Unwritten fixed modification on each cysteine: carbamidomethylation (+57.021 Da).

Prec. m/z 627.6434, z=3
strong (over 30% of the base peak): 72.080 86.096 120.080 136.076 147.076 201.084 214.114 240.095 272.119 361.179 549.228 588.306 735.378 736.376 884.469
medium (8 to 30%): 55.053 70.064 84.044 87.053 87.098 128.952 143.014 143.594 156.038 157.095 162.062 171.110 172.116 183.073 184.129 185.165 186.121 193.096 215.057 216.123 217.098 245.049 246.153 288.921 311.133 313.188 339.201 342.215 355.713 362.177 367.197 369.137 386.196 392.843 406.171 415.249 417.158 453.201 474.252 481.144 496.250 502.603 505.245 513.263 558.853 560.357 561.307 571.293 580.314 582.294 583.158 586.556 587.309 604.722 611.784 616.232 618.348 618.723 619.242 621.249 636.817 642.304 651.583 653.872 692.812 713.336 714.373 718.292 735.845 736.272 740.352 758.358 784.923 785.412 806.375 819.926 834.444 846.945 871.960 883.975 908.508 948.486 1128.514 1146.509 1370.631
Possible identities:
1. EAAIEQAGYNVFNLDAR, 0.99
Modifications: none; Formula: C82H125N23O28; Explained intensity: 35%; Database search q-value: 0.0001; Protein match: Tryptophanase (tnaA, I3R0J3); Precursor neutral mass: 1879.908 Da; Order not shown by the fragments: E1-A2, I4-Q6, G8-Y9, N13-L14, A16-R17
Peaks accounted for:
- y2+, 246.153
- y3+, 361.179
- y5+, 588.306
- y6+, 735.378
- y7+, 834.444
- y8+, 948.486
- b2+, 201.084
- b3+, 272.119
- b6+, 642.304
- b7+, 713.336
- b11+, 1146.509
- y5-NH3+, 571.293
- y11-NH3++, 611.784
- y13-NH3++, 740.352
- b2-H2O+, 183.073
- b4-H2O+, 367.197
- b11-H2O+, 1128.514
- internal AGYN, 406.171
- Imm-V, 72.080
- Imm-E-H2O, 84.044
- Imm-L/I, 86.096
- Imm-N, 87.053
- Imm-F, 120.080
- Imm-Y, 136.076

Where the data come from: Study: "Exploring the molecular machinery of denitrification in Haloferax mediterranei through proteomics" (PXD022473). The material is from Haloferax mediterranei ATCC 33500. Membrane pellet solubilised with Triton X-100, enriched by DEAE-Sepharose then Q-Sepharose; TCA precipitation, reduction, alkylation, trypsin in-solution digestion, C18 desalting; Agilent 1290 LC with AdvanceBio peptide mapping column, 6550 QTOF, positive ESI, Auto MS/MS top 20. Recorded for this sample: strain: R-4 (ATCC 33500); material: membrane fraction (detergent micelles); genotype: wild type; treatment: anaerobic with 50 mM nitrate (denitrifying); time: 6 days anaerobic incubation; medium: 20% salt water with 0.5% yeast extract; extract: Triton X-100 solubilised membrane proteins; method: reversed-phase peptide LC, positive ESI QTOF, Auto MS/MS. The peptides result from digestion with trypsin. Fragmentation | CID.